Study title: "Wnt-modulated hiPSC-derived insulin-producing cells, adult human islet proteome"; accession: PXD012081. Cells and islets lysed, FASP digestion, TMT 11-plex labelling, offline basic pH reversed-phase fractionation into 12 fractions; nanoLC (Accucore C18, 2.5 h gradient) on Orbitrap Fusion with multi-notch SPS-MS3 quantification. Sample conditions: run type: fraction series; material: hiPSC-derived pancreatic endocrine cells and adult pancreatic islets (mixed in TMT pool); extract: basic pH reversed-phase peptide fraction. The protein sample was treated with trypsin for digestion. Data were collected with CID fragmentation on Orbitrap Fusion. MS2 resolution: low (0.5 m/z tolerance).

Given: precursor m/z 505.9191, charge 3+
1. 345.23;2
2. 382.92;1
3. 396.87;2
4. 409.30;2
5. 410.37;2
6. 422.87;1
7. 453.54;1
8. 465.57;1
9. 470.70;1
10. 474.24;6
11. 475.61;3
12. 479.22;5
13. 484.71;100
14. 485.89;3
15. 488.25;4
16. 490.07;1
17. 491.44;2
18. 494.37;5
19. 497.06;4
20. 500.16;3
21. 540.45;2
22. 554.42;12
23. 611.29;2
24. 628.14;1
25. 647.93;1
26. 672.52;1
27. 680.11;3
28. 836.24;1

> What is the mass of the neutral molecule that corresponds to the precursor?
1514.735 Da, i.e. (m/z − 1.00728) × 3.

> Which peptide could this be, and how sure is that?
[TMT6plex]-YRNELSDM[Oxidation]SR
Estimated probability: 98%
Next best: n/a

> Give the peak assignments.
396.87,b4(2+)
409.30,y3
484.71,y8(2+)
497.06,b6(2+)
500.16,parent-18(3+)
554.42,b7(2+)

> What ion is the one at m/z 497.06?
The ion observed at m/z 497.06 is b6(2+). It represents the first 6 residues (YRNELS), charge 2+.

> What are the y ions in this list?
y3 and y8.

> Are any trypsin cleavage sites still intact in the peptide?
The peptide has 1, after R2.